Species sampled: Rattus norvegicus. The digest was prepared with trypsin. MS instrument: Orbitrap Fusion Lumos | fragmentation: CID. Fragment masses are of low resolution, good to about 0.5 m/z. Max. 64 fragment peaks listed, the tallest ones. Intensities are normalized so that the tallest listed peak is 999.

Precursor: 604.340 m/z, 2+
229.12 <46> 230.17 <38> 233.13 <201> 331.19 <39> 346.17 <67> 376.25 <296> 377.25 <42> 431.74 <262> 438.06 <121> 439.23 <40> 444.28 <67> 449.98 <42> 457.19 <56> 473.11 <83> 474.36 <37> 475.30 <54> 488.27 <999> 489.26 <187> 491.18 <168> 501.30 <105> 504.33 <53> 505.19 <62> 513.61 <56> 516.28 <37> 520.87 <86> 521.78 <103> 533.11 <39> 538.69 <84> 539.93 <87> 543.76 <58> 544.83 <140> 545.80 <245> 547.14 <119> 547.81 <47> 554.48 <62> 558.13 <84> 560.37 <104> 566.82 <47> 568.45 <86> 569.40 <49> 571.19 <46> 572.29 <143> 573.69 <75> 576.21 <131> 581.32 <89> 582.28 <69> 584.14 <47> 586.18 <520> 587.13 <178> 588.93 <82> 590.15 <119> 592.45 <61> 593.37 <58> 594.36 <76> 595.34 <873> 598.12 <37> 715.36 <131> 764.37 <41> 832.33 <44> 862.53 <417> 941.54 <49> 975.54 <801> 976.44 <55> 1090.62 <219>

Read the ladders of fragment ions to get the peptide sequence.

For precursor m/z 604.340 and charge 2+: neutral mass 1206.665 Da.

With water plus a proton (19.018) as the starting point, the y ladder from the C-terminus reads:
y2 233.13: +214.11 = tentatively D + V, or L/I + T, order unknown
y3 346.17: +113.04 = L/I
y? 764.37: +418.20 = an unassigned stretch
Step from the last y ion to MH+: 443.30 = tentatively D + V, or L/I + T, after taking off the terminal +229.16, order unknown

Take a proton (1.007) as the start and read the b series from the N-terminus:
b1 331.19: +330.18 = T with the terminal +229.16
b2 444.28: +113.09 = L/I
b3 501.30: +57.02 = G
b5 715.36: +214.06 = tentatively D + V, or L/I + T, order unknown
b6 862.53: +147.17 = F
b7 975.54: +113.01 = L/I
b8 1090.62: +115.08 = D
Mass difference, last b ion to MH+ minus H2O: 99.04 = V

Partial sequence: (tmt)-TLG{214.06}FLDV. L stands for leucine or isoleucine, which have the same mass.

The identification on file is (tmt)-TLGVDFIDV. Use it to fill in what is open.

- VD: calculated 214.095, observed 214.06
Its calculated mass is 1206.670 Da, and the precursor gives 1206.665.

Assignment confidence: high, 99%
Peak identities:
233.13,y2
331.19,b1
346.17,y3
444.28,b2
475.30,y4-H2O
501.30,b3
595.34,precursor-H2O(2+)
715.36,b5
764.37,y7
862.53,b6
975.54,b7
976.44,b7 13C
1090.62,b8